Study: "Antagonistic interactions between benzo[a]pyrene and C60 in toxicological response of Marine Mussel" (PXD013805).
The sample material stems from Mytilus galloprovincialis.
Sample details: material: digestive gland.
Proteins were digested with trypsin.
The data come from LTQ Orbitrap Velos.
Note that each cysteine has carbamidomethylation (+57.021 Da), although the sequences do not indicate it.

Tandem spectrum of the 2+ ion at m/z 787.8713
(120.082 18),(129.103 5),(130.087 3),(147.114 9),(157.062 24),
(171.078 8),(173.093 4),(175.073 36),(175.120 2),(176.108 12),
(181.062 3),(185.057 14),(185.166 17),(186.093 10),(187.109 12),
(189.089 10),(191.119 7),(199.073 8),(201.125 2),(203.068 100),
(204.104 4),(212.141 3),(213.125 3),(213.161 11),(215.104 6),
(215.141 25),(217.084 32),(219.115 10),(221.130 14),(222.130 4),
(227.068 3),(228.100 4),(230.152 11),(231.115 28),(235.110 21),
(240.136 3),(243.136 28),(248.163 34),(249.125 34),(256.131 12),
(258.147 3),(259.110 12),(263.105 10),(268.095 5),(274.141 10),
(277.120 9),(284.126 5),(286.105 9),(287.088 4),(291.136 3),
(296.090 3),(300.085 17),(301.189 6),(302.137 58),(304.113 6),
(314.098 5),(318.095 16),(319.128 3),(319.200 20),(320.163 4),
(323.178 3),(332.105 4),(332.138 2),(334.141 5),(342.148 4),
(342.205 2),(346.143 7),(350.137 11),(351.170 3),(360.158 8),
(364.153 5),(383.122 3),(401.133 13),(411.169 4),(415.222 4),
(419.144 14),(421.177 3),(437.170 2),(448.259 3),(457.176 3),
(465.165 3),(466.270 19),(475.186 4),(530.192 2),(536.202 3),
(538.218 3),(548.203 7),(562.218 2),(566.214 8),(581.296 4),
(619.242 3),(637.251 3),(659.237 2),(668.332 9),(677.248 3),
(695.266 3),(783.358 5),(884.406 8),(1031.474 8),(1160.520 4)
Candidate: SDVLEFTDSDFATK [0.99]
Modifications: none; Formula: C69H103N15O27; Theoretical neutral mass: 1573.7148 Da; Precursor error: +8.4 ppm; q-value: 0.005; Species: Mytilus galloprovincialis; Termini: one end was not made by the enzyme; Order not shown by the fragments: S1-D2
Annotation: 120.082 [F immonium], 129.103 [y1-H2O], 130.087 [y1-NH3], 147.114 [y1], 175.073 [a2], 185.057 [b2-H2O], 203.068 [b2], 230.152 [y2-H2O], 248.163 [y2], 274.141 [a3], 284.126 [b3-H2O], 300.085 [int DSD-H2O], 301.189 [y3-H2O], 302.137 [b3], 318.095 [int DSD], 319.200 [y3], 320.163 [int FAT], 334.141 [int DFA], 342.205 [int VLE], 346.143 [int FTD-H2O], 350.137 [int SDF], 364.153 [int FTD], 415.222 [b4], 419.144 [int TDSD], 421.177 [int SDFA], 448.259 [y4-H2O], 465.165 [int DSDF], 466.270 [y4], 581.296 [y5], 668.332 [y6], 783.358 [y7], 884.406 [y8], 1031.474 [y9], 1160.520 [y10]